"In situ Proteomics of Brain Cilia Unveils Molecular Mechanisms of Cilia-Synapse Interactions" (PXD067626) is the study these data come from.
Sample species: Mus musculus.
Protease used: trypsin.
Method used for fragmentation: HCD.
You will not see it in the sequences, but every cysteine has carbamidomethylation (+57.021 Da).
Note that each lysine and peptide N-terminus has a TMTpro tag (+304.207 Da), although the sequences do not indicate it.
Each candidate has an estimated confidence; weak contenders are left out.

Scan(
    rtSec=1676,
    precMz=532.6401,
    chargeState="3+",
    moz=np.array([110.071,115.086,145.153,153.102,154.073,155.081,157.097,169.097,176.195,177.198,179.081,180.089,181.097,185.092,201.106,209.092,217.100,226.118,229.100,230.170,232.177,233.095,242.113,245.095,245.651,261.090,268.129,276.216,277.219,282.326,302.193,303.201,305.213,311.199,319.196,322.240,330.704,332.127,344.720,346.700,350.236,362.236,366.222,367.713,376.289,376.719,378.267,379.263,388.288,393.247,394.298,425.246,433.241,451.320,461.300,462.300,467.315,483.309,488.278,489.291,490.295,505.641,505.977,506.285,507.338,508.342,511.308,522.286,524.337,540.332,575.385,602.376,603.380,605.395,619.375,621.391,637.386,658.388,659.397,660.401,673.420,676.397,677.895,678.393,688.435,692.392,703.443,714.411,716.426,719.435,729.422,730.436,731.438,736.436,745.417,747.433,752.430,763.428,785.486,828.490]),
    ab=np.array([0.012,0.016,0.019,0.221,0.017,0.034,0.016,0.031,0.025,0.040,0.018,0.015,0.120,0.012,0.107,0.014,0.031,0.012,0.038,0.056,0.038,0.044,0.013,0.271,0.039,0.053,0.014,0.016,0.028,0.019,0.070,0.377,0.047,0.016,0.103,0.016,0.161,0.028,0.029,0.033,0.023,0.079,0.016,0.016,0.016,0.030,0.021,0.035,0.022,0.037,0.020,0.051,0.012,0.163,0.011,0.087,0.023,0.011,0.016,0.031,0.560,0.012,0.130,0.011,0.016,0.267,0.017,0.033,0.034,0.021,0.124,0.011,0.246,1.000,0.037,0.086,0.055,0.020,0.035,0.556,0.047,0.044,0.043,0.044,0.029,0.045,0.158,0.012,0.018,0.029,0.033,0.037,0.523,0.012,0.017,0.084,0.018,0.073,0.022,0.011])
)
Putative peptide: GQIGAP[Oxidation]M[Oxidation]PGK
Probability correct: 60%
Alternative assignments: GQIGAPM[Oxidation]P[Oxidation]GK (5%); GQIGAP[Oxidation]MP[Oxidation]GK (5%)
Precursor neutral mass: 1594.898 Da
Labelled peaks under the best match: internal PG 155.081, internal AP[Oxidation]-CO 157.097, internal AP[Oxidation] 185.092, internal M[Oxidation]P-CO 217.100, internal P[Oxidation]M[Oxidation]-CO 233.095, internal GAP[Oxidation] 242.113, internal M[Oxidation]P 245.095, internal P[Oxidation]M[Oxidation] 261.090, y3²⁺ 303.201, tag ion 305.213, internal AP[Oxidation]M[Oxidation] 332.127, y4-CH4SO²⁺ 344.720, b1 362.236, y4²⁺ 376.719, y5²⁺ 433.241, y1 451.320, a2 462.300, b2 490.295, y2 508.342, prec-CH4SO³⁺ 511.308, a3 575.385, b3 603.380, y3 605.395, b4 660.401, y4-CH4SO 688.435, a5 703.443, b5-NH3 714.411, b5 731.438, y4 752.430